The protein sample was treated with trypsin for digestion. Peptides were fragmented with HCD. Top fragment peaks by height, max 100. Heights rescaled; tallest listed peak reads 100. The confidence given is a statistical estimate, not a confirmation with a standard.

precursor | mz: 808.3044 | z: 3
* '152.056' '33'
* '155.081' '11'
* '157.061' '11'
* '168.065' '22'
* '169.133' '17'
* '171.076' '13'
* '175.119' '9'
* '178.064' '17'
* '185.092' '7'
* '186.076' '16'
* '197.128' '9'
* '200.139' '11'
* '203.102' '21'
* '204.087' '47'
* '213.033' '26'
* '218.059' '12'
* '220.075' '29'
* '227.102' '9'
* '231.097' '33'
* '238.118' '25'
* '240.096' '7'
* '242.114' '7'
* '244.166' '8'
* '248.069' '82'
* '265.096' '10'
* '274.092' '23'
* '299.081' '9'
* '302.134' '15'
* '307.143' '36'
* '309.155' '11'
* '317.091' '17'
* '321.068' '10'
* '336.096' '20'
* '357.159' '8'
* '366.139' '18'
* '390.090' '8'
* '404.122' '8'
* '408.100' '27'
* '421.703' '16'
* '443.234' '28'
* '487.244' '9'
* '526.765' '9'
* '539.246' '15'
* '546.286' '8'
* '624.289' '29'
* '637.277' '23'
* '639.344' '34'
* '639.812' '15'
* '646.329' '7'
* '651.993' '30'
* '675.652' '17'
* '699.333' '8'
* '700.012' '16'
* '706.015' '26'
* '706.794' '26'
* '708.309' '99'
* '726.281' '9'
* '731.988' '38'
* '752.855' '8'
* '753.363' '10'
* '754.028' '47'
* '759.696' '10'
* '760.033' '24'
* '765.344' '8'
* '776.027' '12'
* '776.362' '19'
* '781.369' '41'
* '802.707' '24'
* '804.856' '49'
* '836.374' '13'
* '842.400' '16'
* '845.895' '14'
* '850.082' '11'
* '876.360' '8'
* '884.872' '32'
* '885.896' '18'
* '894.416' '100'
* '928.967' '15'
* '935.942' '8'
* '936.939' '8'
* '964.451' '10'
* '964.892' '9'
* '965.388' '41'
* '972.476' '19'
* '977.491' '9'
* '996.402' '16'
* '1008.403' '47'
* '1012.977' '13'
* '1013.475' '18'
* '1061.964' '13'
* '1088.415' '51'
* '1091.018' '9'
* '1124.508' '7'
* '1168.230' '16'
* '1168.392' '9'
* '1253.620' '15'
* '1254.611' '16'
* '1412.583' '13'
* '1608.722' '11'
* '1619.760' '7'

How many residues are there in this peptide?
Peptide length = 20 residues.

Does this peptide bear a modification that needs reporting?
Yes, it bears carbamidomethylation on C2, carbamidomethylation on C3, carbamidomethylation on C5, carbamidomethylation on C6, carbamidomethylation on C10, carbamidomethylation on C13, carbamidomethylation on C17 and carbamidomethylation on C19.

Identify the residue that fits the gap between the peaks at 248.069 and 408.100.
Difference 160.031, in line with cysteine (C) with carbamidomethylation (residue mass 160.031).

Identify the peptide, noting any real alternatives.
1. SC[+57.0215]C[+57.0215]SC[+57.0215]C[+57.0215]PVGC[+57.0215]AKC[+57.0215]AQGC[+57.0215]IC[+57.0215]K | high

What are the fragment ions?
220.075 (a2), 248.069 (b2), 307.143 (y2), 357.159 (internal C[+57.0215]PV), 390.090 (b3-H2O), 408.100 (b3), 637.277 (y5), 706.794 (y12(2+)), 765.344 (y6), 804.856 (y14(2+)), 836.374 (y7), 876.360 (y15-NH3(2+)), 884.872 (y15(2+)), 964.892 (y16(2+)), 996.402 (y8), 1008.403 (y17(2+)), 1088.415 (y18(2+)), 1124.508 (y9), 1412.583 (y12), 1608.722 (y14)

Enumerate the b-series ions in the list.
b2 and b3.

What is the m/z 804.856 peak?
The m/z 804.856 peak is y14(2+), meaning the last 14 residues (PVGCAKCAQGCICK), charge 2+.

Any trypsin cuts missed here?
1, C-terminal to K12.